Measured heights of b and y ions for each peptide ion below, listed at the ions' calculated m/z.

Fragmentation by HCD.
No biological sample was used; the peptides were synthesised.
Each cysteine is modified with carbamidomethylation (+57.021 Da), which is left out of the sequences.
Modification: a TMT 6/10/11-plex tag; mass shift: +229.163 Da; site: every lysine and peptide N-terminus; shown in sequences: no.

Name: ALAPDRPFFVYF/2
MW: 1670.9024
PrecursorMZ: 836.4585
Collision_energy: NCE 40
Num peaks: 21
166.086 6 y(1)
301.207 82 b(1)
329.150 17 y(2)
414.291 68 b(2)
427.258 15 b(6)++
475.785 2 b(7)++
485.328 100 b(3)
549.319 7 b(8)++
622.853 18 b(9)++
672.387 8 b(10)++
697.408 28 b(5)
753.919 3 b(11)++
819.408 3 y(6)
853.509 2 b(6)
975.509 35 y(7)
1090.536 2 y(8)
1097.630 1 b(8)
1187.588 18 y(9)
1244.699 2 b(9)
1258.625 13 y(10)
1371.710 16 y(11)

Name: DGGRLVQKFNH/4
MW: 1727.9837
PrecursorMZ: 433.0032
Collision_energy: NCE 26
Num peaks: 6
156.077 27 y(1)
345.197 13 b(1)
438.275 13 b(8)+++
462.272 20 y(10)+++
487.298 13 b(9)+++
525.312 100 b(10)+++

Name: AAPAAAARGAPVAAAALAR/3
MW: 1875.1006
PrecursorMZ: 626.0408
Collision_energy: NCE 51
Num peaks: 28
175.119 100 y(1)
246.156 13 y(2)
301.207 84 b(1)
359.240 6 y(3)
372.244 83 b(2)
430.277 7 y(4)
455.277 6 b(8)++
455.777 2 y(10)++
469.297 6 b(3)
483.788 3 b(9)++
484.288 2 y(11)++
501.314 6 y(5)
519.306 21 b(10)++
540.334 43 b(4)
567.833 5 b(11)++
572.352 7 y(6)
611.371 38 b(5)
617.367 19 b(12)++
643.389 13 y(7)
652.885 20 b(13)++
682.409 15 b(6)
688.404 12 b(14)++
723.923 3 b(15)++
742.457 5 y(8)
753.446 5 b(7)
839.510 14 y(9)
910.547 3 y(10)
967.568 9 y(11)

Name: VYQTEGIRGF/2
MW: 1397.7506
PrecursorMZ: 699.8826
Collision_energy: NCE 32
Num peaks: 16
166.086 9 y(1)
223.108 13 y(2)
329.239 87 b(1)
379.209 10 y(3)
492.302 40 b(2)
549.314 83 y(5)
588.832 70 b(8)++
617.343 16 b(9)++
620.361 43 b(3)
678.357 39 y(6)
721.408 30 b(4)
779.405 25 y(7)
850.451 60 b(5)
907.472 96 b(6)
1020.556 27 b(7)
1070.526 100 y(9)

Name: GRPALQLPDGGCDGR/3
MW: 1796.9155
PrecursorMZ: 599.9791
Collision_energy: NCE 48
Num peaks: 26
175.119 21 y(1)
222.150 6 b(2)++
232.140 100 y(2)
270.676 2 b(3)++
287.192 4 b(1)
306.195 9 b(4)++
347.167 3 y(3)
362.737 9 b(5)++
417.164 1 y(8)++
426.766 33 b(6)++
443.293 7 b(2)
483.308 7 b(7)++
507.198 2 y(4)
540.346 3 b(3)
564.219 3 y(5)
589.348 6 b(9)++
611.383 4 b(4)
617.859 3 b(10)++
621.241 40 y(6)
646.370 1 b(11)++
724.467 8 b(5)
736.268 11 y(7)
833.321 12 y(8)
852.525 7 b(6)
946.405 1 y(9)
965.609 1 b(7)

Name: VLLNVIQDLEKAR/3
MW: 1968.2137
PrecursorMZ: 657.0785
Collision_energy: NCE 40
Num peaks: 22
175.119 37 y(1)
246.156 5 y(2)
302.211 19 y(3)++
329.239 54 b(1)
423.274 95 y(5)++
442.323 54 b(2)
555.407 42 b(3)
601.359 8 y(8)++
669.450 100 b(4)
707.914 8 y(10)++
764.456 17 y(11)++
768.518 51 b(5)
820.998 19 y(12)++
845.541 19 y(5)
881.602 19 b(6)
898.058 10 b(12)++
960.568 24 y(6)
1088.626 27 y(7)
1124.688 14 b(8)
1201.710 27 y(8)
1300.779 8 y(9)
1414.822 14 y(10)

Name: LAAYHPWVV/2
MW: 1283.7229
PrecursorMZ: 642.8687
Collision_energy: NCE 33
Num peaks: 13
217.155 2 y(2)
343.254 6 b(1)
393.229 76 b(5)++
403.234 3 y(3)
414.291 7 b(2)
441.755 26 b(6)++
485.328 22 b(3)
500.287 35 y(4)
534.795 64 b(7)++
584.329 55 b(8)++
637.346 1 y(5)
648.392 86 b(4)
785.451 100 b(5)

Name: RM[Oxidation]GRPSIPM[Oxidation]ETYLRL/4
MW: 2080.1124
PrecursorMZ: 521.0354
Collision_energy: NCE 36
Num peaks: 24
132.102 7 y(1)
193.639 4 b(1)++
282.679 4 y(4)++
288.203 18 y(2)
310.843 7 b(6)+++
333.203 7 y(5)++
348.538 7 b(7)+++
380.888 46 b(8)+++
401.287 54 y(3)
429.900 32 b(9)+++
465.761 14 b(6)++
472.914 18 b(10)+++
506.597 7 b(11)+++
519.768 25 y(8)++
522.303 36 b(7)++
564.350 100 y(4)
644.347 11 b(9)++
665.398 79 y(5)
668.352 4 y(11)++
708.868 7 b(10)++
759.392 4 b(11)++
794.441 54 y(6)
941.476 7 y(7)
975.516 4 b(14)++